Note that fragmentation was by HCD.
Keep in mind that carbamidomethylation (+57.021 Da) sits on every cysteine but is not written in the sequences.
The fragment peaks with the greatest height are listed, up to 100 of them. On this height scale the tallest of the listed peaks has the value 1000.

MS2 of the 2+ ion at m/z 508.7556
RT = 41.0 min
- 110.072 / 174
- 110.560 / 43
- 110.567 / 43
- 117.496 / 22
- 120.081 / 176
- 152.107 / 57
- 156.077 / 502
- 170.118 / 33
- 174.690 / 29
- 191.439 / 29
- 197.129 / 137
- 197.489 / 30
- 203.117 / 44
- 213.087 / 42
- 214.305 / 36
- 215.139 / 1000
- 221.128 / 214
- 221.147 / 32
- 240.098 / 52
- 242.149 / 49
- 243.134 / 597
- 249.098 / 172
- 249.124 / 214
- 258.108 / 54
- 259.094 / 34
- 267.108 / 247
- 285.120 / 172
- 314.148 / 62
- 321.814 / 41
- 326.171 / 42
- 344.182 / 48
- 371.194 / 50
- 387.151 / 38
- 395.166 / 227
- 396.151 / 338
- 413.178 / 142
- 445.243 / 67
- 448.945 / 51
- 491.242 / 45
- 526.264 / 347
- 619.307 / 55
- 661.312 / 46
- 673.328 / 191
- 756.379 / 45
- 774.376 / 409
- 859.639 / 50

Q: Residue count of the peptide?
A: The peptide has 8 residues.

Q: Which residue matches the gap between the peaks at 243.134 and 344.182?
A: Observed 101.048, residue mass 101.048, matched to threonine (T).

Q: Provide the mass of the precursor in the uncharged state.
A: 1015.497 Da; that is (m/z − 1.00728) times 2.

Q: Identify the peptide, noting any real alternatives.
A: LETFIQEH 0.99

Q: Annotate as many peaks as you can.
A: 215.139 a2 | 243.134 b2 | 156.077 y1 | 774.376 y6 | 526.264 y4 | 396.151 y3-NH3 | 267.108 y2-H2O | 395.166 y3-H2O | 249.124 TF internal | 221.128 TF-CO internal | 673.328 y5 | 120.081 imm F | 110.072 imm H | 285.120 y2 | 413.178 y3 | 258.108 QE internal | 240.098 QE-H2O internal | 371.194 IQE internal | 242.149 IQ internal | 344.182 b3 | 326.171 b3-H2O